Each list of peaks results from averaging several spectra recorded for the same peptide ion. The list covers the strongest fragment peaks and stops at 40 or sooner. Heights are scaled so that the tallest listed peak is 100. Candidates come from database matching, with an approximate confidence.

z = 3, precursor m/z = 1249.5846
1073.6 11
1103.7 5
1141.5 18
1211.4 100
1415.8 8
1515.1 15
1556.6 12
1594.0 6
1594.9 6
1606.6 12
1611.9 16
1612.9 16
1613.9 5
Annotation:
y29(3+): 1141.5
y14: 1611.9
y14+i: 1612.9
y26(2+): 1515.1
y27-H3PO4(2+): 1556.6
y9: 1073.6
y12: 1415.8
y14-H2O: 1594.0
y28(3+): 1103.7
Assignment: IPDLVT[+79.9663]DENEKTNVEETQPVENVNNVNDDVRK, 20% / IPDLVTDENEKT[+79.9663]NVEETQPVENVNNVNDDVRK, 20% / IPDLVTDENEKTNVEET[+79.9663]QPVENVNNVNDDVRK, 15%

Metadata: Species: Plasmodium falciparum. Peptide fragmentation: CID. Fragment masses are of low resolution, good to about 0.5 m/z.